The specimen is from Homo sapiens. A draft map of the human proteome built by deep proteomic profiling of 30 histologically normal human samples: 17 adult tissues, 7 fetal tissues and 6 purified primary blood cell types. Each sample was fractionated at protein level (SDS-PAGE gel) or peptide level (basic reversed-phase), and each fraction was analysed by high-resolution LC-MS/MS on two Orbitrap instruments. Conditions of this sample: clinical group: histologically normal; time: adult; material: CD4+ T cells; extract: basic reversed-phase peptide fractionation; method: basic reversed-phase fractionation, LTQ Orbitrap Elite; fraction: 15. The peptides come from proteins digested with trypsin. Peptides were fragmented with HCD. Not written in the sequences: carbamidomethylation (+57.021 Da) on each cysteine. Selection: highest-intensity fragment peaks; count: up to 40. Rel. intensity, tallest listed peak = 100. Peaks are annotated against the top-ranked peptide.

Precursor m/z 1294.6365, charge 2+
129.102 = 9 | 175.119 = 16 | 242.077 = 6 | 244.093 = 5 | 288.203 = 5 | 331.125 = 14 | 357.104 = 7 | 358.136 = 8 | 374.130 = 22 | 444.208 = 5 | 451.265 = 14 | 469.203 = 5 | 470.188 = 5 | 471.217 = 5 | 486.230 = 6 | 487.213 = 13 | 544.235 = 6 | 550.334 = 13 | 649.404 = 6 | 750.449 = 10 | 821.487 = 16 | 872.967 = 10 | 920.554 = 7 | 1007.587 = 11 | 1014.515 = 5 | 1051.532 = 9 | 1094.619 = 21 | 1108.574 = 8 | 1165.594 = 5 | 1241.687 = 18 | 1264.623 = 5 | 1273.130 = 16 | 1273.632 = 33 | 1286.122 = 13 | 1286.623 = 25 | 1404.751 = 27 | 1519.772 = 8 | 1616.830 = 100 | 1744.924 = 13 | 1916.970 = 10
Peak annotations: 175.119: y1, 288.203: y2, 451.265: y3, 550.334: y4, 649.404: y5, 750.449: y6, 821.487: y7, 920.554: y8, 1007.587: y9, 1094.619: y10, 1241.687: y11, 1404.751: y12, 1519.772: y13, 1616.830: y14, 1744.924: y15, 872.967: y15++, 1916.970: y17, 1051.532: y19++, 374.130: b3, 487.213: b4, 544.235: b5, 1014.515: y18-NH3++, 242.077: b2-H2O, 357.104: b3-NH3, 469.203: b4-H2O, 470.188: b4-NH3, 1286.122: prec-NH3++, 244.093: int EN, 358.136: int GQGD, 1286.623: prec-NH3++ isotope
Proposed peptide: [Carbamyl]-SENLGQGDKPDYFSSVATVVYLR - near certain, 99%
Elemental formula: C114H174N30O39 | Calculated mass: 2587.2554 Da | Share of listed intensity explained: 80% | Backbone bonds with an ion: 19 of 22 | Protein: Replication protein A 70 kDa DNA-binding subunit (RPA1, P27694) | Protein positions: 450-472 | Species: Homo sapiens